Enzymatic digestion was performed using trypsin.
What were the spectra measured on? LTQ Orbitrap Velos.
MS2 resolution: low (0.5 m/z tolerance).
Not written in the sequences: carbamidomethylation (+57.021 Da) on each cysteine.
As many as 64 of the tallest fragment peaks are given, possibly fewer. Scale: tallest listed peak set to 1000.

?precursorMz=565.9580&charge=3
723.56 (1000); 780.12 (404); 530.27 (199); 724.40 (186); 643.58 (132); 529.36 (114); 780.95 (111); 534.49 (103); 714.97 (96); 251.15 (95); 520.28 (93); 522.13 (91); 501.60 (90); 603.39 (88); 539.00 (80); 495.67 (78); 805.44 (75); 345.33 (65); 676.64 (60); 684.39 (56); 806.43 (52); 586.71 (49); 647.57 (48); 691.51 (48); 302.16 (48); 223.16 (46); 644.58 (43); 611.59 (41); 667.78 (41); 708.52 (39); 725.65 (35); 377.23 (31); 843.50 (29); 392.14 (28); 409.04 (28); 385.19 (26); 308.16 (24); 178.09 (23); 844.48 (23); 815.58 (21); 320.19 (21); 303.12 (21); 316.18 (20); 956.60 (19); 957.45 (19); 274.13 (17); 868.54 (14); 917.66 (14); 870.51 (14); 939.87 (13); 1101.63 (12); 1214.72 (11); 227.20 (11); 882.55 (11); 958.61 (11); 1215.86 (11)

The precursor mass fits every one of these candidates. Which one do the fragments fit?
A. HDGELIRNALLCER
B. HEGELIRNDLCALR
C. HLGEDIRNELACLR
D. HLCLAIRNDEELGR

Select D (HLCLAIRNDEELGR).

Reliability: 99%
Identified fragments:
345.33  y3
603.39  y5
302.16  y5^2
1101.63  y9
643.58  y11^2
723.56  y12^2
780.12  y13^2
251.15  b2
708.52  b6
676.64  b11^2
223.16  a2